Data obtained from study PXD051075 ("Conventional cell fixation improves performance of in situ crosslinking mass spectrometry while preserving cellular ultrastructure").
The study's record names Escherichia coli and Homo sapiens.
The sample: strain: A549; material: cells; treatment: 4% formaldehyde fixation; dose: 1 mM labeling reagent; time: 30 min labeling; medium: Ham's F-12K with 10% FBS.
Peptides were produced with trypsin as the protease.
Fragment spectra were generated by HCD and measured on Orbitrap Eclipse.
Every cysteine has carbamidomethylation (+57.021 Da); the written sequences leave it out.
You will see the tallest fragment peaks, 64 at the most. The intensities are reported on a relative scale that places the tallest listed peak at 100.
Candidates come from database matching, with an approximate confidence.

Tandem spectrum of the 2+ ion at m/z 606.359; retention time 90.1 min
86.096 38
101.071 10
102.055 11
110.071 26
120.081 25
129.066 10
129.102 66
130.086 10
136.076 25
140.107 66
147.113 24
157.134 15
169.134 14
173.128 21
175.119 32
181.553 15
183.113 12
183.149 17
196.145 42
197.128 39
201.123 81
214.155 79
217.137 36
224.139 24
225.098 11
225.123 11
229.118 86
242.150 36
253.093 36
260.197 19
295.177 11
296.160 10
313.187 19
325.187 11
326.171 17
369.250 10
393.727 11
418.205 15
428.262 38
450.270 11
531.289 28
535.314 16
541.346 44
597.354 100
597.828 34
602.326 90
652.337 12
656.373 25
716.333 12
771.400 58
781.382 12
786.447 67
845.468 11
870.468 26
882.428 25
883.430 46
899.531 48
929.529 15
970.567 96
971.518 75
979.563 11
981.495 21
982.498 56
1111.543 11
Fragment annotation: 175.12 y1 +R, 418.21 y3 +NE, 531.29 y4 +L, 602.33 y5 +A, 786.45 y6 +K[+56.0262], 393.73 y6++, 899.53 y7 +L, 450.27 y7++, 970.57 y8 +A, 242.15 b2 +QL, 313.19 b3 +A, 224.14 b2-H2O, 225.12 b2-NH3, 295.18 b3-H2O, 296.16 b3-NH3, 101.07 a1, 214.16 a2, 597.35 parent-H2O++, 369.25 ALK[+56.0262] internal, 86.10 imm(L/I), 102.06 imm(E)
Best candidate: QLALK[+56.0262]ALNER [highly likely, 90%]
PTMs: propionylation on K5; Monoisotopic mass: 1210.7034 Da; Matched intensity: 37%; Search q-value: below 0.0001; Species: Homo sapiens; Residues the ladder does not order: Q1-L2, N8-E9